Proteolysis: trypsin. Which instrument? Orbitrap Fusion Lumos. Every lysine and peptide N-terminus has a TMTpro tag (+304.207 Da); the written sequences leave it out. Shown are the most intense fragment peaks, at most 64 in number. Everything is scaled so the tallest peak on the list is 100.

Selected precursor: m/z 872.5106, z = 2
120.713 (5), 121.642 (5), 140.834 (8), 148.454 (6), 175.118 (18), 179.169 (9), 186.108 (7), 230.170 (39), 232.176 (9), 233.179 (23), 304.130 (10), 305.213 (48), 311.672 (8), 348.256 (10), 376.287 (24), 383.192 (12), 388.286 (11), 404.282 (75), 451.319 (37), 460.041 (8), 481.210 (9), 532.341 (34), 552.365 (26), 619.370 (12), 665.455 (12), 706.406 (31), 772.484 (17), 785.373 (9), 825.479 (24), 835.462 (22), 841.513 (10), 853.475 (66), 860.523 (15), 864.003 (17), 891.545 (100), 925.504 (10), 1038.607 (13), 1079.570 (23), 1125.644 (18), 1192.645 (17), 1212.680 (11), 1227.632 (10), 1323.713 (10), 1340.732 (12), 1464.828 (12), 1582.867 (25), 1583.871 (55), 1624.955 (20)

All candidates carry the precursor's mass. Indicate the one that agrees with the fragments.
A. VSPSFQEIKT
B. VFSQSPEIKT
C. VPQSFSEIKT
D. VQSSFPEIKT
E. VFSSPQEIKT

Choice D (VQSSFPEIKT). Matched b and y ions per candidate: 7 for A, 9 for B, 7 for C, 15 for D and 7 for E.

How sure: confident, 99%
Assigned peaks: 552.365 -> y2+ | 665.455 -> y3+ | 891.545 -> y5+ | 1038.607 -> y6+ | 1125.644 -> y7+ | 1212.680 -> y8+ | 1340.732 -> y9+ | 404.282 -> b1+ | 532.341 -> b2+ | 619.370 -> b3+ | 706.406 -> b4+ | 853.475 -> b5+ | 1079.570 -> b7+ | 1192.645 -> b8+ | 1624.955 -> b9+ | 1323.713 -> y9-NH3+ | 835.462 -> b5-H2O+ | 376.287 -> a1+ | 825.479 -> a5+ | 864.003 -> prec-NH3++ | 772.484 -> internal PEIK | 305.213 -> cleaved tag